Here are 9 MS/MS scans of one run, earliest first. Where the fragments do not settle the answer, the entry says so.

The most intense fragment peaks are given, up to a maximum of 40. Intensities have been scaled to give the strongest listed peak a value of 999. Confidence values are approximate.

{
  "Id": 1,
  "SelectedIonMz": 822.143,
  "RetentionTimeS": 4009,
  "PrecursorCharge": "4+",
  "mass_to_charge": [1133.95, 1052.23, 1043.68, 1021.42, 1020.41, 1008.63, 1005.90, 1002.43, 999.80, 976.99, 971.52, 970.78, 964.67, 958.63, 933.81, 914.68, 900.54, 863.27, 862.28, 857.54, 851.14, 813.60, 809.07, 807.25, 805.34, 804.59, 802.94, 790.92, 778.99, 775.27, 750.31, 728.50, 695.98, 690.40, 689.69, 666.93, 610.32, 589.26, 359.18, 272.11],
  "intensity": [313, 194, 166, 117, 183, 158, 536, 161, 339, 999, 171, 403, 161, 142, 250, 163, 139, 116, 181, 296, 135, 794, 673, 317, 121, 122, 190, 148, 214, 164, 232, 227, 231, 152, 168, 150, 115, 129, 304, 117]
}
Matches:
1. [TMT6plex]-MELERPGGNEITR[Deamidated]GGSTSYGTGSETESPR 0.60
2. [TMT6plex]-MELERPGGN[Deamidated]EITRGGSTSYGTGSETESPR 0.25
Peak labels (top candidate): 272.11 y2+ | 359.18 y3+ | 589.26 y5+ | 728.50 b11++ | 775.27 b20+++ | 778.99 b12++ | 805.34 y7+ | 809.07 b21+++ | 857.54 b13++ | 862.28 y8+ | 863.27 y8+ isotope | 914.68 b15++ | 1002.43 y10-H2O+ | 1005.90 b27+++ | 1008.63 b17++ | 1020.41 y10+ | 1021.42 y10+ isotope | 1052.23 b18++ | 1133.95 b19++

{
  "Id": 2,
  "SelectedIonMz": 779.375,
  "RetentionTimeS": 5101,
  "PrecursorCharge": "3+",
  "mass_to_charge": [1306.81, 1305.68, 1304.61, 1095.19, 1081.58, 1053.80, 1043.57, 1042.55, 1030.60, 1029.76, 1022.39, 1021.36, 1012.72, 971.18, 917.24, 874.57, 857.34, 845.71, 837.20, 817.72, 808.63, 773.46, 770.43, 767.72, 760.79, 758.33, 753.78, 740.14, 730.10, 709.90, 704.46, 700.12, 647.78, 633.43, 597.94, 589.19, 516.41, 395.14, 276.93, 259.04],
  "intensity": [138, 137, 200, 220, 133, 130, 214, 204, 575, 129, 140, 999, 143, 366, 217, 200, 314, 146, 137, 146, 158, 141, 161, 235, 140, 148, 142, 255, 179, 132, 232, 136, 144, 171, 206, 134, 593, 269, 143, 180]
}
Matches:
1. [TMT6plex]-RGEENTDYVNASFIDGYR via the M+1 peak 0.80
2. [TMT6plex]-RGEEN[Deamidated]TDYVNASFIDGYR 0.10
Peak labels (top candidate): 395.14 y3+ | 516.41 b7++ | 597.94 b8++ | 647.78 b9++ | 704.46 b10++ | 740.14 b11++ | 760.79 y13++ | 770.43 y6+ | 817.72 y14++ | 857.34 y7+ | 971.18 b15++ | 1042.55 y9+ | 1304.61 y11+ | 1305.68 y11+ isotope

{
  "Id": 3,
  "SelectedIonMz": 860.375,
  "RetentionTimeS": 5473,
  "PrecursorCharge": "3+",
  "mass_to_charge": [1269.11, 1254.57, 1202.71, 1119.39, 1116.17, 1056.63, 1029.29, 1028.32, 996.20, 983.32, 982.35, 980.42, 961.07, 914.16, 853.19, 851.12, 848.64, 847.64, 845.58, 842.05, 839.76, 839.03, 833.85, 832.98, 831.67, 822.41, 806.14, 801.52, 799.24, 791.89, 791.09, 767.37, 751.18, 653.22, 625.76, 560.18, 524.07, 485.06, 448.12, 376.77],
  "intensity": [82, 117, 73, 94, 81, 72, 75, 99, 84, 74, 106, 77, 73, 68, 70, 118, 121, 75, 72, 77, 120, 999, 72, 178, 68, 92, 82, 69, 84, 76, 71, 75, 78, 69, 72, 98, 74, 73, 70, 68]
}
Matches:
1. [TMT6plex]-TQYEAM[Oxidation]ASSNMHEAEEWYR via the M+1 peak 0.50
2. [TMT6plex]-TQYEAM[Oxidation]ASSN[Deamidated]MHEAEEWYR 0.35
Peak labels (top candidate): 524.07 y3+ | 560.18 y8++ | 625.76 y9++ | 653.22 y4+ | 751.18 b4+ | 799.24 b12++ | 822.41 b5+ | 853.19 y6+ | 914.16 y15++ | 982.35 y7+ | 983.32 y7+ isotope | 1028.32 b16++ | 1119.39 y8+ | 1202.71 b18++

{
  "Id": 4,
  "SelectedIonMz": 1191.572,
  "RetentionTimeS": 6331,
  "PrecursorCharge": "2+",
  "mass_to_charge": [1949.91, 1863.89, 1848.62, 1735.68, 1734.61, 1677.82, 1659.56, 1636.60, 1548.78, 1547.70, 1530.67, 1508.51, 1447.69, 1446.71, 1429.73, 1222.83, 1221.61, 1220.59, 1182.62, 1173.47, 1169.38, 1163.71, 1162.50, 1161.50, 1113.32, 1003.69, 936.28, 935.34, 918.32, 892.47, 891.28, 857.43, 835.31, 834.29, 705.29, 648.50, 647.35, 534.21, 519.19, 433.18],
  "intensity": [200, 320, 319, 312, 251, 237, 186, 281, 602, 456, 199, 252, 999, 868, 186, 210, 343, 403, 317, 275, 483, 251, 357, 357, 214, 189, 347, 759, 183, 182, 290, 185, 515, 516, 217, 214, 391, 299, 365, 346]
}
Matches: unassigned

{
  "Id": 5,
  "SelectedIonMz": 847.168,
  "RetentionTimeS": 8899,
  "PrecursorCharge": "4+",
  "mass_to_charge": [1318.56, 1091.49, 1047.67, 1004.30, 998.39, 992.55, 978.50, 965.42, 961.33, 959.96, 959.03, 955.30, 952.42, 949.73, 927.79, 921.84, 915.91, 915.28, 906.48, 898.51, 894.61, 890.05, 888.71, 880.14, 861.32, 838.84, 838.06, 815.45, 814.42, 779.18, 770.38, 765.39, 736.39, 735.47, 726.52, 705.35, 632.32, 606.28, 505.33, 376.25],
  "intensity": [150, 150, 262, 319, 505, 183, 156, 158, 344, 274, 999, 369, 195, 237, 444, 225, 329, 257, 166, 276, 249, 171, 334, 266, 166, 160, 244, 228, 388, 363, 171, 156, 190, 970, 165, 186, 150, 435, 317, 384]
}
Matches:
1. HYELAGVAEGWEEGTEASPPTLQEVVTEK[TMT6plex] 0.90
Peak labels: 376.25 y1+ | 505.33 y2+ | 606.28 y3+ | 705.35 y4+ | 735.47 y11++ | 770.38 b7+ | 779.18 y12++ | 814.42 y13++ | 880.14 b16++ | 906.48 b17-H2O++ | 915.28 b17++ | 952.42 b9-H2O+ | 959.03 b18++ | 998.39 b19-H2O++

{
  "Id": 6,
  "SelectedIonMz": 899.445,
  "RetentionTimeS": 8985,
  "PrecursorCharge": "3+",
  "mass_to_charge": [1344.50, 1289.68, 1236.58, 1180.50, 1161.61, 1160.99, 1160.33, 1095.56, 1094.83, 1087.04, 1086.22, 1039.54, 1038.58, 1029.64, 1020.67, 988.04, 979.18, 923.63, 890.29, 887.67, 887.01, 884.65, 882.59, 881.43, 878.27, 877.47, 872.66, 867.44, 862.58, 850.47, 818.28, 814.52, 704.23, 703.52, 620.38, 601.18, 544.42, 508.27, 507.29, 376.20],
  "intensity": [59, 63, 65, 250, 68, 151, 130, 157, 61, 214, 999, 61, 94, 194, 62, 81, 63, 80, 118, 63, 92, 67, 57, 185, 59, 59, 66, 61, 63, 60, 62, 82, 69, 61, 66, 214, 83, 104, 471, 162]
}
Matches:
1. [TMT6plex]-QSDEEGPGEWSTLEAETLMK[TMT6plex] via the M+1 peak 0.90
Peak labels: 376.20 y1+ | 507.29 y2+ | 508.27 y2+ isotope | 620.38 y3+ | 703.52 y4-H2O+ | 814.52 b13-H2O++ | 818.28 b5+ | 850.47 y5+ | 862.58 y13++ | 923.63 b15++ | 988.04 b16++ | 1029.64 b8+ or b17-H2O++ | 1038.58 b17++ | 1086.22 b18-H2O++ | 1160.33 b19++ or y19-H2O++ | 1344.50 b10+

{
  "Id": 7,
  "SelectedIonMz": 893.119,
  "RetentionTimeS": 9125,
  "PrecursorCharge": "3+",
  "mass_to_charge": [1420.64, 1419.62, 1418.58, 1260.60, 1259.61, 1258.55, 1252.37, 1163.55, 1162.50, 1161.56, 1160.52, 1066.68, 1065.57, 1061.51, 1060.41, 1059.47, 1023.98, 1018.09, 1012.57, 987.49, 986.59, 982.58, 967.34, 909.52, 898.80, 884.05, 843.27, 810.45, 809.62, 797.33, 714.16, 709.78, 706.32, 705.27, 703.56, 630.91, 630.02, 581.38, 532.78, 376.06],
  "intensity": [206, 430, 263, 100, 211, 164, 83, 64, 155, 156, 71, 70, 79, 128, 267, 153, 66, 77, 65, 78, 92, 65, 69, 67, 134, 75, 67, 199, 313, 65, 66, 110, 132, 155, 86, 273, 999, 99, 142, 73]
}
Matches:
1. [TMT6plex]-EAFQPQEPDFPPPPPDLEQLR via the M+1 peak 0.85
Peak labels: 532.78 y9++ | 581.38 y10++ | 630.02 y11++ | 703.56 y12++ | 705.27 b4+ | 709.78 b10++ | 809.62 y14++ | 967.34 y8+ | 986.59 y17++ | 1059.47 b7+ | 1161.56 y10+ | 1258.55 y11+ | 1418.58 b10+

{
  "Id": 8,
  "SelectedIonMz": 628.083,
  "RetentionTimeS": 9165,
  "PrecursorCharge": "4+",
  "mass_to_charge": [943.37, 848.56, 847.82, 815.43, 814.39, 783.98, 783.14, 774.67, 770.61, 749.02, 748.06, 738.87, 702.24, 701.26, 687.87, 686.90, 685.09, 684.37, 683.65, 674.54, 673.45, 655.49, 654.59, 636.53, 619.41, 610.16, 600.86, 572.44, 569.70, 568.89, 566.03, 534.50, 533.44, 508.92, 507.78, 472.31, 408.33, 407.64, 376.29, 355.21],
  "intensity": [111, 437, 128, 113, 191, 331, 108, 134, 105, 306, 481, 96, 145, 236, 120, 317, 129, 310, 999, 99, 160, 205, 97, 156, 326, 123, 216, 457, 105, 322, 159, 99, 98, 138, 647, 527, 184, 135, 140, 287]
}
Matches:
1. [TMT6plex]-EAAEAIEAEGATAPLTELLHSR via the M+1 peak 0.40
Peak labels: 533.44 y9++ | 568.89 y10++ | 619.41 y11++ | 636.53 b11++ | 683.65 y13++ | 686.90 b12++ | 701.26 b5+ | 748.06 y14++ | 814.39 b6+ | 815.43 b6+ isotope | 847.82 y16++ | 943.37 b7+

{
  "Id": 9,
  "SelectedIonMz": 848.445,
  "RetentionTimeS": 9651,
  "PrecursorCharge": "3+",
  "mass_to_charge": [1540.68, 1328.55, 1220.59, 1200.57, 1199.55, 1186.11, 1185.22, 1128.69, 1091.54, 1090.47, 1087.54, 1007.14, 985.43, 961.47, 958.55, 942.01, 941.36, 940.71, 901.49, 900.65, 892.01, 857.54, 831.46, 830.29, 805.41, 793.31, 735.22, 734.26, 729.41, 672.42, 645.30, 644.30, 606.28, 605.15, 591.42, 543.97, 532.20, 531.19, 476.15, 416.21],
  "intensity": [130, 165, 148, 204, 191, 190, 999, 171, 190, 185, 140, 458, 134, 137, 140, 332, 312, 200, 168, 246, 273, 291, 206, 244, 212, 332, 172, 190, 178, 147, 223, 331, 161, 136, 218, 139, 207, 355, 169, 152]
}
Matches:
1. [TMT6plex]-EQELQQTLQ[Deamidated]QEQSVLDQLR 0.40
2. [TMT6plex]-EQELQQ[Deamidated]TLQQEQSVLDQLR 0.20
3. [TMT6plex]-EQELQQTLQQ[Deamidated]EQSVLDQLR 0.15
4. [TMT6plex]-EQELQ[Deamidated]QTLQQEQSVLDQLR 0.10
Peak labels (top candidate): 416.21 y3+ | 531.19 y4+ | 543.97 b7++ or y9++ | 644.30 y5+ | 729.41 b4+ or y12++ | 793.31 b11++ | 830.29 y7+ | 857.54 b12++ or b5+ | 892.01 b13-H2O++ | 941.36 b14-H2O++ or y8-NH3+ | 958.55 y8+ | 985.43 b6+ | 1007.14 b15++ | 1087.54 y9+ | 1128.69 b17++ | 1185.22 b18++ | 1199.55 b8+ | 1328.55 b9+ | 1540.68 y13-H2O+

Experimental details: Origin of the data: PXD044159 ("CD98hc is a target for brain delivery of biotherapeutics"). Biological source: Homo sapiens. Digestion enzyme: trypsin. Acquired on Orbitrap Fusion with CID. Low-resolution MS/MS; allow 0.5 m/z on fragment masses.